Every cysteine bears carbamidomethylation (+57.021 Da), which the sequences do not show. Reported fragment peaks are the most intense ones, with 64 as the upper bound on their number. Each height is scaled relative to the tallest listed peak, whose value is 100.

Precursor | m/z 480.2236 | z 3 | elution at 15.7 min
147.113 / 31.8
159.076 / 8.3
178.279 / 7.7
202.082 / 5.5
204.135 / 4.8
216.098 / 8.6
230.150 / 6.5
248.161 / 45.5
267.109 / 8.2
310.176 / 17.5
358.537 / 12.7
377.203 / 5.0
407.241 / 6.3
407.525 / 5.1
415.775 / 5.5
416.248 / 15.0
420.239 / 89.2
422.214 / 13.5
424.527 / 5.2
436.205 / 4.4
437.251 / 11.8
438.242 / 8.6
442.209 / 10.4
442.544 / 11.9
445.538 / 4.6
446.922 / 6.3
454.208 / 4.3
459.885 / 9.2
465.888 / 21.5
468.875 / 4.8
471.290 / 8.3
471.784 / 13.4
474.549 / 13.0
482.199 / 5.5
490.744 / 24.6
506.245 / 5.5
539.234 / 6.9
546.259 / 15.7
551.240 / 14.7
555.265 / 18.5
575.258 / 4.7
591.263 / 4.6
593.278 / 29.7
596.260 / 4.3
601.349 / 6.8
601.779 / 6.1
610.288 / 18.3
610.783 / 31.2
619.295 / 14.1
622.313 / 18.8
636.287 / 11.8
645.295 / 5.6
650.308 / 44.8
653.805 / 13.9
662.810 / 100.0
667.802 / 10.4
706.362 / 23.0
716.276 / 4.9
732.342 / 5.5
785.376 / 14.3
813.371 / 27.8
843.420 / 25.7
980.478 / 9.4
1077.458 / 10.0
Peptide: (carb)-ASQEHHLSEETK, good
Chemical formula: C58H91N19O24
Mass error: +0.4 ppm
Bonds covered: 11 of 11
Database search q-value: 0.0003
Protein's organism: Homo sapiens
Neutral mass: 1437.649 Da
Order not shown by the fragments: none
Peak identities: y11++ = 662.810 | y2 = 248.161 | y1 = 147.113 | y10-NH3++ = 610.783 | y5 = 593.278 | y7 = 843.420 | y8++ = 490.744 | y6 = 706.362 | y9++ = 555.265 | y10-H2O++ = 610.288 | y9-H2O++ = 546.259 | y10++ = 619.295 | y11-H2O++ = 653.805 | y7++ = 422.214 | precursor-NH3+++ = 474.549 | y11+++ isotope = 442.544 | y11+++ = 442.209 | y8 = 980.478 | internal SQ = 216.098 | internal EH = 267.109 | y2-H2O = 230.150 | b2 = 202.082 | y4 = 506.245 | internal SQEH = 482.199 | y3 = 377.203 | b6-NH3 = 716.276 | b10++ = 596.260

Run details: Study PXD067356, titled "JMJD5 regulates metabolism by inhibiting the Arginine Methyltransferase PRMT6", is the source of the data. Species listed for the study: Homo sapiens and Mus musculus. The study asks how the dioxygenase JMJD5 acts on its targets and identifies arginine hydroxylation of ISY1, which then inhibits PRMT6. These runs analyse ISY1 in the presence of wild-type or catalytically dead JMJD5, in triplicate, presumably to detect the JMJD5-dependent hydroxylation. Sample conditions: genotype: JMJD5 catalytically dead mutant. Peptides were generated by digestion with trypsin. Instrument = Orbitrap Fusion Lumos; fragmentation = HCD.